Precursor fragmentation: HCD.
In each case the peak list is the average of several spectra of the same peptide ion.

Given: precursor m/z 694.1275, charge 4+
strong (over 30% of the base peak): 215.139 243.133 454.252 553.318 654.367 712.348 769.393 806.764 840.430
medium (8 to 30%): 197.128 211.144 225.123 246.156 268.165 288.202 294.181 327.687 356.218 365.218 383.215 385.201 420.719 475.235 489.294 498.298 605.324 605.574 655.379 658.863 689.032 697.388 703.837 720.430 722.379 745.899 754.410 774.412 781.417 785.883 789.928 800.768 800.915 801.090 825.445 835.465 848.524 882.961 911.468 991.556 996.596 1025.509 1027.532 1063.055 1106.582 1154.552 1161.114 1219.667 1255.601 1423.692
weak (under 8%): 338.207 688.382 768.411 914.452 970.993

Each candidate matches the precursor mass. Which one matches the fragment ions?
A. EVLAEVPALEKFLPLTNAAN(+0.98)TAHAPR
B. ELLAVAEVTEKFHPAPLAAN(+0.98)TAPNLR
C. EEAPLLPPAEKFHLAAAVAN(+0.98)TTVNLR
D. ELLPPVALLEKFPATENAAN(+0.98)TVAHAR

Selected: D, ELLPPVALLEKFPATENAAN(+0.98)TVAHAR. Matching b and y ions: 1 for A, 7 for B, 1 for C and 28 for D.

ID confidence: 99%
Annotation: internal-PV 197.128, internal-LP 211.144, a2 215.139, b2-H2O 225.123, b2 243.133, y2 246.156, internal-PVA 268.165, internal-PPV 294.181, y6^2 327.687, b3-H2O 338.207, b3 356.218, internal-PPVA 365.218, y3 383.215, y7^2 385.201, y8^2 420.719, y4 454.252, y14^3 475.235, y5 553.318, y23^4 605.324, y23^4 isotope 605.574, y6 654.367, y6 isotope 655.379, y14-NH3^2 703.837, y14^2 712.348, b7 720.430, y7 769.393, y22^3 774.412, y15^2 785.883, y23^3 806.764, y8 840.430, y9 911.468, y17^2 914.452, y18^2 970.993, y10 1025.509, y19^2 1027.532, y20^2 1063.055, y11 1154.552, y22^2 1161.114, y12 1255.601, y14 1423.692